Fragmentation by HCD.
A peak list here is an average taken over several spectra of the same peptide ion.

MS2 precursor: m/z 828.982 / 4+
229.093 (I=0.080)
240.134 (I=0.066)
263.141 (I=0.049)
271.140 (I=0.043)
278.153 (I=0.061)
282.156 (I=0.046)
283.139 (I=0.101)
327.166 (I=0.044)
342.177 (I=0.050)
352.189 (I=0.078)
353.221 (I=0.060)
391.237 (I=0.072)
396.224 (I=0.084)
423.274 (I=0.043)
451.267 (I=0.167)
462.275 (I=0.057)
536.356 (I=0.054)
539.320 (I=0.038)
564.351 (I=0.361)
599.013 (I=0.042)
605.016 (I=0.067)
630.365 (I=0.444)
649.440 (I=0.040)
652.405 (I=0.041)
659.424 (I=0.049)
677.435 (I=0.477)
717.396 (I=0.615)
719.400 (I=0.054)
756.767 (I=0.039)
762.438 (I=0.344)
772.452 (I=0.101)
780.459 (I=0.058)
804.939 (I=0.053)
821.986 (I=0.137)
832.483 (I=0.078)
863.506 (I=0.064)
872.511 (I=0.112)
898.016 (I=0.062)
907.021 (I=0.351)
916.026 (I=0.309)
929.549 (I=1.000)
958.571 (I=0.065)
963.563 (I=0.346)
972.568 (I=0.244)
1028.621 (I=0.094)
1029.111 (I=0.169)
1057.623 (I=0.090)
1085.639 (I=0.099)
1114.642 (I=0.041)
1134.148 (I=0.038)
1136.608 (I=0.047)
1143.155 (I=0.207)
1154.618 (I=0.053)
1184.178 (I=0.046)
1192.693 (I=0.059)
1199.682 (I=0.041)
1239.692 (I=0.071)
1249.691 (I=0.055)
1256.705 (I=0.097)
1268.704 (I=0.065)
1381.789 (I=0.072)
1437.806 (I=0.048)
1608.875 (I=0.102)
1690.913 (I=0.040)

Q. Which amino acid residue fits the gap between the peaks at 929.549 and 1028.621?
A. The two peaks differ by 99.072; this matches valine (V), residue mass 99.068.

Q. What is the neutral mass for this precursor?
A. The neutral mass is 3311.899 Da, from (m/z − 1.00728) × 4.

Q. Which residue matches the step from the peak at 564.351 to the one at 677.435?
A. The residue mass of leucine or isoleucine (L/I) is 113.084, which matches the gap of 113.084.

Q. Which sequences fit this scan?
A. TVLHLIPSGILRENVTSIIGNGVVLSPAALMK
Est. probability: 99%
Next best: none

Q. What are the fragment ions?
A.
278.153,y2 +MK
391.237,y3 +L
462.275,y4 +A
630.365,y6 +PA
717.396,y7 +S
929.549,y9 +VL
1028.621,y10 +V
1085.639,y11 +G
1199.682,y12 +N
1256.705,y13 +G
451.267,b4
564.351,b5 +L
677.435,b6 +I
772.452,b14^2
821.986,b15^2 +V
872.511,b16^2 +T
916.026,b17^2 +S
972.568,b18^2 +I
1029.111,b19^2 +I
1057.623,b20^2 +G
1114.642,b21^2 +N
1143.155,b22^2 +G
762.438,b22^3
1192.693,b23^2 +V
659.424,b6-H2O
863.506,b16-H2O^2
907.021,b17-H2O^2
963.563,b18-H2O^2
1134.148,b22-H2O^2
1184.178,b23-NH3^2
1381.789,b27-H2O^2
423.274,a4
536.356,a5
649.440,a6
229.093,internal GNG
240.134,internal PAA
271.140,internal NGV
327.166,internal SPAA
342.177,internal IGNG
353.221,internal PAAL

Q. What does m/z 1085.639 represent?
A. The annotation at m/z 1085.639 is y11, which stands for the last 11 residues (GVVLSPAALMK), charge 1+.

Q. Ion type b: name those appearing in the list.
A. b4, b5, b6, b14, b15, b16, b17, b18, b19, b20, b21, b22 and b23.

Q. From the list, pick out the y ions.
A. y2, y3, y4, y6, y7, y9, y10, y11, y12 and y13.

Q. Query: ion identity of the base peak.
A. m/z 929.549 is y9: the last 9 residues (VLSPAALMK), charge 1+.